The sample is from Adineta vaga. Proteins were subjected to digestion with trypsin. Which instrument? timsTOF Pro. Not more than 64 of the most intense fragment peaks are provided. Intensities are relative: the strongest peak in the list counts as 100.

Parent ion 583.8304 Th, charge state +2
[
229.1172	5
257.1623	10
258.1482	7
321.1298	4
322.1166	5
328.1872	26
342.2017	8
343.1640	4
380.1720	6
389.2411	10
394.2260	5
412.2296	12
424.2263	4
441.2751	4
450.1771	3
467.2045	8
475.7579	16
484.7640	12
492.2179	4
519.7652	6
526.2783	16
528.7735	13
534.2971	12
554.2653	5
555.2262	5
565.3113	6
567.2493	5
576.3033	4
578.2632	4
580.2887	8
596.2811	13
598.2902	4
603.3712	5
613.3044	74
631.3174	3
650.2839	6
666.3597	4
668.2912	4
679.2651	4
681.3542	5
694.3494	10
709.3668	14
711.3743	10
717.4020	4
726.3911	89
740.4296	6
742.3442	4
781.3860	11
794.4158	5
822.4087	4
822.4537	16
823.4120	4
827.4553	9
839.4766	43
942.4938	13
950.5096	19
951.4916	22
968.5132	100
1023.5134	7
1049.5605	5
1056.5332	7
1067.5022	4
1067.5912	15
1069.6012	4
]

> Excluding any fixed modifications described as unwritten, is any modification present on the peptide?
No.

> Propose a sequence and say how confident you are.
VVELISNHQK
P(correct): 0.99
Alternatives: none found

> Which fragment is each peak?
y3 at 412.2296, y4 at 526.2783, y5 at 613.3044, y6 at 726.3911, y7 at 839.4766, y8 at 968.5132, y8++ at 484.7640, y9 at 1067.5912, y9++ at 534.2971, b3 at 328.1872, b4 at 441.2751, y2-H2O at 257.1623, y2-NH3 at 258.1482, y5-NH3 at 596.2811, y6-NH3 at 709.3668, y7-NH3 at 822.4537, y8-H2O at 950.5096, y8-NH3 at 951.4916, y8-H2O++ at 475.7579, y9-H2O at 1049.5605, int. VE at 229.1172, int. VEL at 342.2017, int. SNHQ at 467.2045

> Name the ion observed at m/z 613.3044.
m/z 613.3044 is y5: the last 5 residues (SNHQK), charge 1+.

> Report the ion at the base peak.
m/z 968.5132, ion y8, the last 8 residues (ELISNHQK), charge 1+.

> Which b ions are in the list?
b3 and b4.

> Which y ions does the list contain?
y3, y4, y5, y6, y7, y8 and y9.